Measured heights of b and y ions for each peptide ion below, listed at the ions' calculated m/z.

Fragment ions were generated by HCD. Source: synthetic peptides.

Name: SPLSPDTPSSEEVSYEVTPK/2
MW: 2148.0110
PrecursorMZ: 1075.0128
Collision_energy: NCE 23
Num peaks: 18
244.166 28 y2
298.176 15 b3
345.213 14 y3
385.208 82 b4
597.288 14 b6
698.336 53 b7
726.349 5 y13++
823.420 15 y7
882.912 100 y16++
922.488 4 y8
926.428 63 y17++
982.970 21 y18++
1031.497 7 y19++
1051.531 5 y9
1326.606 4 b13
1451.690 56 y13
1552.738 4 y14
1764.817 21 y16

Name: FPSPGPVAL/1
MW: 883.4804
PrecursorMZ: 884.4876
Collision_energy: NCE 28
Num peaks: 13
203.139 1 y2
245.128 4 b2
332.160 2 b3
399.260 13 y4
429.213 2 b4
456.282 3 y5
486.235 6 b5
553.334 100 y6
583.287 1 b6
640.366 19 y7
682.356 12 b7
737.419 10 y8
753.393 16 b8

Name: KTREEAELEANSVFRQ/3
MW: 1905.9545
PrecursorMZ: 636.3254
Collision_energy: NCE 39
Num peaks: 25
147.076 24 y1
258.150 3 b4++
303.178 18 y2
322.672 6 b5++
358.190 9 b6++
386.251 4 b3
422.712 34 b7++
450.246 56 y3
479.254 16 b8++
515.294 3 b4
543.775 7 b9++
549.314 37 y4
579.293 3 b10++
636.346 81 y5
644.336 20 b5
715.373 24 b6
750.389 63 y6
761.363 8 y13++
821.426 71 y7
844.416 100 b7
950.469 31 y8
957.500 22 b8
1063.553 6 y9
1086.543 16 b9
1157.580 5 b10

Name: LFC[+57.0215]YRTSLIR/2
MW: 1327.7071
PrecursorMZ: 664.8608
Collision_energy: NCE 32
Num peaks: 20
175.119 100 y1
261.160 21 b2
288.203 7 y2
373.238 2 y6++
401.287 3 y3
421.190 14 b3
454.769 10 y7++
464.721 5 b7++
488.319 7 y4
521.263 2 b8++
534.785 9 y8++
589.367 24 y5
608.319 7 y9++
740.355 8 b5
841.403 3 b6
908.531 2 y7
928.435 11 b7
1041.519 32 b8
1068.562 3 y8
1154.603 36 b9

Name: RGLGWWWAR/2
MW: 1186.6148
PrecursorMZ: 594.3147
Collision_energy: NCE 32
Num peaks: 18
175.119 100 y1
214.130 3 b2
246.156 9 y2
327.214 3 b3
378.701 2 b6++
384.235 5 b4
432.235 10 y3
471.740 4 b7++
507.259 2 b8++
570.315 26 b5
618.315 10 y4
756.394 63 b6
804.394 6 y5
861.415 19 y6
942.473 31 b7
974.500 11 y7
1013.510 37 b8
1031.521 49 y8

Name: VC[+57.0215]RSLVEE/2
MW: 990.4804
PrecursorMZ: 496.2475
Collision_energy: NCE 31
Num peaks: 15
148.060 42 y1
252.123 1 b4++
277.103 10 y2
308.665 7 b5++
358.200 3 b6++
376.171 2 y3
416.207 5 b3
422.721 3 b7++
489.255 1 y4
503.239 8 b4
616.324 69 b5
715.392 100 b6
732.389 9 y6
844.435 43 b7
892.419 15 y7

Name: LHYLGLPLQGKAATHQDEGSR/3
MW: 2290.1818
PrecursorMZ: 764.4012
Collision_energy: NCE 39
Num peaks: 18
175.119 48 y1
251.150 100 b2
319.172 9 y3
414.214 48 b3
448.215 35 y4
563.242 6 y5
584.319 7 b5
691.301 16 y6
697.403 8 b6
797.900 9 y15++
828.359 18 y7
929.407 22 y8
1000.444 20 y9
1071.481 30 y10
1199.576 7 y11
1256.598 26 y12
1384.656 10 y13
1594.793 10 y15

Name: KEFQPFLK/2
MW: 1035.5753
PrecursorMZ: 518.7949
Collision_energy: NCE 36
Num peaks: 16
147.113 34 y1
258.145 7 b2
260.197 31 y2
267.140 4 b4++
315.666 2 b5++
389.200 1 b6++
405.213 4 b3
407.265 9 y3
504.318 100 y4
533.272 23 b4
630.325 5 b5
632.377 2 y5
777.393 8 b6
779.445 21 y6
890.477 7 b7
908.488 23 y7